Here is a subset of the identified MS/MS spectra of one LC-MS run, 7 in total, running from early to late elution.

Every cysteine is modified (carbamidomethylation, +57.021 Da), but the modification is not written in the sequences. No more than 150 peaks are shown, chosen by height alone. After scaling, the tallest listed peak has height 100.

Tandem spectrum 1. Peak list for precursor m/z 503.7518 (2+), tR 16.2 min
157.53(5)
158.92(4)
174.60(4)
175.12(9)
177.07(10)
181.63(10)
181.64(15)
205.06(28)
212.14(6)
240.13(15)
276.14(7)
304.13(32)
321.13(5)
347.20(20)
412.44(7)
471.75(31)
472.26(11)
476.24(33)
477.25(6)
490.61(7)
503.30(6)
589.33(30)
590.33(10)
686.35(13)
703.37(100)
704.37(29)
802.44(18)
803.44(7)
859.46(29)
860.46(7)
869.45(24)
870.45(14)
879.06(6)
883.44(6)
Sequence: M[+15.9949]GVNLETAR [0.99]
Explained intensity: 78%
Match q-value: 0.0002
Protein: V-type proton ATPase subunit B (VMA2, P16140)
Measured neutral mass: 1005.489 Da
Termini: one end was not made by the enzyme
Annotated peaks:
m/z 175.12: y1
m/z 177.07: a2
m/z 205.06: b2
m/z 240.13: b3-CH4SO
m/z 276.14: a3
m/z 304.13: b3
m/z 347.20: y3
m/z 471.75: parent-CH4SO++
m/z 472.26: parent-CH4SO++ isotope
m/z 476.24: y4
m/z 589.33: y5
m/z 590.33: y5 isotope
m/z 686.35: y6-NH3
m/z 703.37: y6
m/z 704.37: y6 isotope
m/z 802.44: y7
m/z 803.44: y7 isotope
m/z 859.46: y8
m/z 860.46: y8 isotope

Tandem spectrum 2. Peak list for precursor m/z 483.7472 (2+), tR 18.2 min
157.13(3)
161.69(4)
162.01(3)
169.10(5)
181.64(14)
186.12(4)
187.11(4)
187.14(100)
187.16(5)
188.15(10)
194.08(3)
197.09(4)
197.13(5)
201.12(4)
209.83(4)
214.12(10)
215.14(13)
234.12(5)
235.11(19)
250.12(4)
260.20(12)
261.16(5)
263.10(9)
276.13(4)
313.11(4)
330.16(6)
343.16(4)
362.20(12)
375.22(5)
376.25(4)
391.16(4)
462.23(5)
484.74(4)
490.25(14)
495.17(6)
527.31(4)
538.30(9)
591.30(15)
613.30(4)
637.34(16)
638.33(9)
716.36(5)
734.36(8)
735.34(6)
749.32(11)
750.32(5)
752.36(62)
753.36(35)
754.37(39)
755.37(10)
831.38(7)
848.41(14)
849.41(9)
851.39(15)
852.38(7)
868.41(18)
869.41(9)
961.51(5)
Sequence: TLDFQTNK [0.98]
Explained intensity: 48%
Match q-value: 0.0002
Measured neutral mass: 965.480 Da
Termini: one end was not made by the enzyme
Annotated peaks:
m/z 187.14: a2
m/z 188.15: a2 isotope
m/z 197.13: b2-H2O
m/z 215.14: b2
m/z 235.11: int(DF-CO)
m/z 261.16: y2
m/z 263.10: int(DF)
m/z 276.13: int(FQ)
m/z 330.16: b3
m/z 362.20: y3
m/z 391.16: int(DFQ)
m/z 752.36: y6
m/z 753.36: y6 isotope
m/z 848.41: y7-NH3
m/z 849.41: y7-NH3 isotope

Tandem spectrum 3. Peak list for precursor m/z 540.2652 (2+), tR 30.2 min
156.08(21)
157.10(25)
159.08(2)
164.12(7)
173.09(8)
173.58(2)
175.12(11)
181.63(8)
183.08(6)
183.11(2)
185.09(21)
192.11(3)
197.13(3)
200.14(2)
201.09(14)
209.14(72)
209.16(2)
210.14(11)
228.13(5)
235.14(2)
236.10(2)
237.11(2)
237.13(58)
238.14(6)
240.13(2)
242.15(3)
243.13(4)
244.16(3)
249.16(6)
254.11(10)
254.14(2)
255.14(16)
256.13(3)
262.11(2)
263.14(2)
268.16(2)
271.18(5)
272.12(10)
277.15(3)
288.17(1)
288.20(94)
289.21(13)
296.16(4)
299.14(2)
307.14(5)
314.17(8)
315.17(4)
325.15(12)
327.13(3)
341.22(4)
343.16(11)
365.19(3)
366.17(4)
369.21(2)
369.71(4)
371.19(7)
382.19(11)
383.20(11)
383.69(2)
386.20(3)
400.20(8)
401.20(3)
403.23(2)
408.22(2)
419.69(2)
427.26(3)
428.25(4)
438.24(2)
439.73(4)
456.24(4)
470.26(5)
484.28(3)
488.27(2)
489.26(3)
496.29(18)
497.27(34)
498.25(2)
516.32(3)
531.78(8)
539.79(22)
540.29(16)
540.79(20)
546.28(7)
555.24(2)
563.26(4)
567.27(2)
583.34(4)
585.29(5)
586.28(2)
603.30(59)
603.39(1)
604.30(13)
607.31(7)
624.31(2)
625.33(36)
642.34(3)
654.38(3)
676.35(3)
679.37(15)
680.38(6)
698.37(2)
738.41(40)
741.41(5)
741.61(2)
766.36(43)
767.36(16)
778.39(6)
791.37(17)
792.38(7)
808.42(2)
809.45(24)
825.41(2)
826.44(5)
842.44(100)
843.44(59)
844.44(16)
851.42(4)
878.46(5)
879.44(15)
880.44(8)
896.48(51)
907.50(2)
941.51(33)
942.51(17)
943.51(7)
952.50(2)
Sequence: EALYGGWQR [0.99]
Explained intensity: 15%
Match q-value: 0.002
Protein: DnaJ-related protein SCJ1 (SCJ1, P25303)
Measured neutral mass: 1078.516 Da
Termini: one end was not made by the enzyme
Annotated peaks:
m/z 173.09: a2
m/z 175.12: y1
m/z 183.08: b2-H2O
m/z 201.09: b2
m/z 296.16: b3-H2O
m/z 314.17: b3
m/z 383.69: y6++
m/z 546.28: y4
m/z 603.30: y5
m/z 604.30: y5 isotope
m/z 766.36: y6
m/z 767.36: y6 isotope
m/z 879.44: y7
m/z 880.44: y7 isotope

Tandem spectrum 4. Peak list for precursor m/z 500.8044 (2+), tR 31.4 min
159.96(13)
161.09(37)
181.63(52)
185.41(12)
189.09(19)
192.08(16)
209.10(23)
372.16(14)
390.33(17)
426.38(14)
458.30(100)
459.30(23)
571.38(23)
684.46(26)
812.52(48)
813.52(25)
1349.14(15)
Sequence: TSGALIPLTK [0.90]
Explained intensity: 63%
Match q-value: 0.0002
Protein: Vacuolar protein 8 (VAC8, P39968)
Measured neutral mass: 999.594 Da
Termini: one end was not made by the enzyme
Annotated peaks:
m/z 161.09: a2
m/z 189.09: b2
m/z 458.30: y4
m/z 459.30: y4 isotope
m/z 571.38: y5
m/z 684.46: y6
m/z 812.52: y8
m/z 813.52: y8 isotope

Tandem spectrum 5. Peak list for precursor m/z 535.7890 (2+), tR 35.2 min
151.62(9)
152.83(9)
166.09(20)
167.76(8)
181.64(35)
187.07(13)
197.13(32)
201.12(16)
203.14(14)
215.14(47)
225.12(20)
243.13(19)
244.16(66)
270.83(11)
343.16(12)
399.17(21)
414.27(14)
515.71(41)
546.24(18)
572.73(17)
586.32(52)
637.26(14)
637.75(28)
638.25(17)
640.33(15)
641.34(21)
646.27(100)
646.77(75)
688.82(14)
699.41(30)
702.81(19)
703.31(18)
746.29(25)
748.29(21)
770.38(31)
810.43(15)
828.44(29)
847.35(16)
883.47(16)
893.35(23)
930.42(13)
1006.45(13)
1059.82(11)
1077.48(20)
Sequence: EIELGDGIPK [0.99]
Explained intensity: 28%
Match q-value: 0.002
Protein: Sterol 24-C-methyltransferase ERG6 (ERG6, P25087)
Measured neutral mass: 1069.563 Da
Termini: one end was not made by the enzyme
Annotated peaks:
m/z 215.14: a2
m/z 225.12: b2-H2O
m/z 243.13: b2
m/z 244.16: y2
m/z 343.16: int(LGDG)
m/z 414.27: y4
m/z 586.32: y6
m/z 699.41: y7
m/z 810.43: y8-H2O
m/z 828.44: y8

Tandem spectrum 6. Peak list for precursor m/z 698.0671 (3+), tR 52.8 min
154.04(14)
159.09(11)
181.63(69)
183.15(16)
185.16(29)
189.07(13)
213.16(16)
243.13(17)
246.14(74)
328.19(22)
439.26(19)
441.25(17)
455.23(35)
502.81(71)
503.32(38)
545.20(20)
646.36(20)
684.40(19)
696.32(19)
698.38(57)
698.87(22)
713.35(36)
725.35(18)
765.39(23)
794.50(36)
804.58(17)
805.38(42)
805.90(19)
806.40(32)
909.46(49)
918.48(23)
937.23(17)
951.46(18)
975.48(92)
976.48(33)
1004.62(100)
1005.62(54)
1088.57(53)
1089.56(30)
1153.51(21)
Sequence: GLPHADDVLGLPIGQHIVIK [0.90]
Explained intensity: 42%
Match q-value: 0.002
Protein: NADH-cytochrome b5 reductase 1 (CBR1, P38626)
Measured neutral mass: 2091.179 Da
Termini: one end was not made by the enzyme
Annotated peaks:
m/z 328.19: int(DVL)
m/z 502.81: y9++
m/z 503.32: y9++ isotope
m/z 794.50: y7
m/z 805.38: b8
m/z 918.48: b9
m/z 975.48: b10
m/z 976.48: b10 isotope
m/z 1004.62: y9
m/z 1005.62: y9 isotope
m/z 1088.57: b11

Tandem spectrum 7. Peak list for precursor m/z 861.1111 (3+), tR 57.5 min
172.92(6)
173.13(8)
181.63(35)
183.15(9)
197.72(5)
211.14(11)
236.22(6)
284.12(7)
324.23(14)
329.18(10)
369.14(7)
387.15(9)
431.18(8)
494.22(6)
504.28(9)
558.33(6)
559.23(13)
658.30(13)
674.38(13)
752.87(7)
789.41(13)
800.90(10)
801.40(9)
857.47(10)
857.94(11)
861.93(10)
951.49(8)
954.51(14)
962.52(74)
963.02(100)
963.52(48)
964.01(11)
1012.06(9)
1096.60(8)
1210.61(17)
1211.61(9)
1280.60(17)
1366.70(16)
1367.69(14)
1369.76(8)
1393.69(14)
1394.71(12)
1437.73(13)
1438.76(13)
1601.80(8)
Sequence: ATEEQVPLIYAGVNGHLDGIELSR [0.90]
Explained intensity: 68%
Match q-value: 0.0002
Protein: ATP synthase subunit alpha, mitochondrial (ATP1, P07251)
Measured neutral mass: 2580.311 Da
Termini: one end was not made by the enzyme
Annotated peaks:
m/z 183.15: int(PL-CO)
m/z 211.14: int(PL)
m/z 284.12: b3-H2O
m/z 324.23: int(PLI)
m/z 329.18: y6-NH3++
m/z 369.14: int(EEQ-H2O)
m/z 387.15: int(EEQ)
m/z 431.18: b4
m/z 504.28: y4
m/z 559.23: b5
m/z 658.30: b6
m/z 674.38: y6
m/z 789.41: y7
m/z 800.90: y15++
m/z 801.40: y15++ isotope
m/z 857.47: y16++
m/z 962.52: y18++
m/z 963.02: y18++ isotope
m/z 963.52: y18++ 2nd isotope
m/z 964.01: y18++ 3rd isotope
m/z 1012.06: y19++
m/z 1210.61: y11
m/z 1211.61: y11 isotope
m/z 1366.70: y13
m/z 1437.73: y14

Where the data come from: The sample was prepared from Saccharomyces cerevisiae. Sample details: strain: BY4741; material: isolated vacuoles; genotype: wild type; time: stationary phase. The proteins underwent trypsin digestion. The instrument was Orbitrap Eclipse, and the fragmentation method was HCD.